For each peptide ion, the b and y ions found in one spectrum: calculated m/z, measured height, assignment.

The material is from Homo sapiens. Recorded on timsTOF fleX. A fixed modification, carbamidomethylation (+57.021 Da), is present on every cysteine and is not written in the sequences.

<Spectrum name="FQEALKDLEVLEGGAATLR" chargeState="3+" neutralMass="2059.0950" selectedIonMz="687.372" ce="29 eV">
<mz>389.251 405.177 444.251 460.288 476.214 493.785 531.325 537.777 587.311 588.346 589.298 614.848 643.853 645.368 708.374 717.393 736.409 736.885 765.396 774.410 792.951 800.914 828.470 832.420 886.957 887.495 892.991 945.504 986.563 1074.547 1115.605 1173.615 1286.699</mz>
<ab>9 12 44 15 25 13 31 39 18 16 14 18 16 100 39 11 14 20 14 86 16 12 26 8 13 16 16 13 14 19 10 14 9</ab>
<assignment>"y3" "b3" "y9²⁺" "y4" "b4" "y10²⁺" "y5" "b9²⁺" "b10²⁺" "y6" "b5" "y12²⁺" "b11²⁺" "y7" "b12²⁺" "b6" "y14²⁺" "b13²⁺" "b14²⁺" "y8" "y15²⁺" "b15²⁺" "y16²⁺" "b7" "b17²⁺" "y9" "y17²⁺" "b8" "y10" "b9" "y11" "b10" "b11"</assignment>
</Spectrum>

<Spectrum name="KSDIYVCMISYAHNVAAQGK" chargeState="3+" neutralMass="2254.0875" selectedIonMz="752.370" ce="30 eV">
<mz>331.161 412.722 444.245 474.267 599.286 607.309 687.378 706.377 784.865 824.437 866.408 895.474 962.458 962.974 1020.487 1064.004 1258.654</mz>
<ab>23 54 40 100 56 56 42 18 70 75 24 34 39 57 38 44 33</ab>
<assignment>"b3" "y8²⁺" "b4" "y5" "b10²⁺" "b5" "y7" "b6" "b13²⁺" "y8" "b7" "y9" "b17²⁺" "y17²⁺" "y18²⁺" "y19²⁺" "y12"</assignment>
</Spectrum>

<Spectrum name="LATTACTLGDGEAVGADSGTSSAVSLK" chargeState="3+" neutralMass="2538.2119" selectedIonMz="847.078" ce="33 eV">
<mz>286.176 347.229 446.297 458.261 639.830 691.398 792.446 832.423 849.468 936.500 1051.527 1061.493 1127.529 1179.585 1190.536 1261.573 1360.641 1417.663</mz>
<ab>100 59 48 51 58 89 34 41 66 67 61 59 59 68 49 8 17 42</ab>
<assignment>"b3" "y3" "y4" "b5" "y14²⁺" "y7" "y8" "b8" "y9" "y10" "y11" "b11" "y24²⁺" "y13" "b12" "b13" "b14" "b15"</assignment>
</Spectrum>

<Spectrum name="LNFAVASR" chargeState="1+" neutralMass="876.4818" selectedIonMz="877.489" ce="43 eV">
<mz>375.203 446.240 503.294 545.308 650.362</mz>
<ab>100 98 76 68 82</ab>
<assignment>"b3" "b4" "y5" "b5" "y6"</assignment>
</Spectrum>

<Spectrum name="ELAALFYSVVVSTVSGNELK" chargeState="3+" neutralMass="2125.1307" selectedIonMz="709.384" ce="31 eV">
<mz>243.134 385.208 424.230 498.292 503.282 560.304 645.361 647.336 746.404 847.452 895.456 934.484 994.524 1033.552 1093.593 1132.621</mz>
<ab>83 49 70 26 57 49 76 69 63 88 32 100 28 26 97 72</ab>
<assignment>"b2" "b4" "y8²⁺" "b5" "y4" "y5" "b6" "y6" "y7" "y8" "b8" "y9" "b9" "y10" "b10" "y11"</assignment>
</Spectrum>

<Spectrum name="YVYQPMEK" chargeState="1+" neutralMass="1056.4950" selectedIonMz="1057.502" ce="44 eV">
<mz>504.249 554.261 632.307 795.371 911.397</mz>
<ab>69 100 93 49 15</ab>
<assignment>"y4" "b4" "y5" "y6" "b7"</assignment>
</Spectrum>

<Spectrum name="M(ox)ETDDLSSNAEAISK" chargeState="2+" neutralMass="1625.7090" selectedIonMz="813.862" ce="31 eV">
<mz>234.145 277.085 347.229 378.133 418.266 493.160 547.309 608.187 618.346 721.271 732.389 808.303 819.421 906.453 1019.537 1080.415 1134.564 1209.458 1249.591 1350.638 1393.579</mz>
<ab>45 100 32 32 45 69 31 55 54 49 20 56 47 13 39 38 6 21 49 6 28</ab>
<assignment>"y2" "b2" "y3" "b3" "y4" "b4" "y5" "b5" "y6" "b6" "y7" "b7" "y8" "y9" "y10" "b10" "y11" "b11" "y12" "y13" "b13"</assignment>
</Spectrum>

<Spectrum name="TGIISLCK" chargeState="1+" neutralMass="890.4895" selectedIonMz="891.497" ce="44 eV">
<mz>307.143 472.277 507.260 585.361 620.344 733.428 745.391 790.449</mz>
<ab>100 46 54 78 11 59 41 51</ab>
<assignment>"y2" "b5" "y4" "b6" "y5" "y6" "b7" "y7"</assignment>
</Spectrum>

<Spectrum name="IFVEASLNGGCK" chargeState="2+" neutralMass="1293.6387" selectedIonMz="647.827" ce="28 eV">
<mz>261.160 360.228 421.186 560.308 647.340 648.313 735.345 806.383 935.425 1034.494 1181.562</mz>
<ab>71 74 46 66 100 96 26 71 41 79 20</ab>
<assignment>"b2" "b3" "y4" "b5" "b6" "y6" "y7" "y8" "y9" "y10" "y11"</assignment>
</Spectrum>

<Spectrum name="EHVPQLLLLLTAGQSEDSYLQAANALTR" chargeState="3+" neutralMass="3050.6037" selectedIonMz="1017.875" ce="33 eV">
<mz>460.288 645.368 716.405 930.541 957.548 1048.039 1204.129</mz>
<ab>33 9 100 70 24 17 49</ab>
<assignment>"y4" "y6" "y7" "b8" "y9" "b19²⁺" "b22²⁺"</assignment>
</Spectrum>

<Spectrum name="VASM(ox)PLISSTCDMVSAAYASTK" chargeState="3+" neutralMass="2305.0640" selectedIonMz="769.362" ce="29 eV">
<mz>335.193 399.703 449.237 569.293 615.317 640.330 702.810 711.367 728.401 789.842 798.399 815.433 897.468 951.453 1003.513 1024.970 1028.508 1143.535 1278.570 1409.611</mz>
<ab>26 39 4 29 32 24 19 28 35 34 100 34 25 25 9 24 37 19 12 17</ab>
<assignment>"y3" "y8²⁺" "y9²⁺" "y5" "b6" "y6" "y13²⁺" "y7" "b7" "y15²⁺" "y8" "b8" "y9" "y18²⁺" "b10" "y19²⁺" "y10" "y11" "b12" "b13"</assignment>
</Spectrum>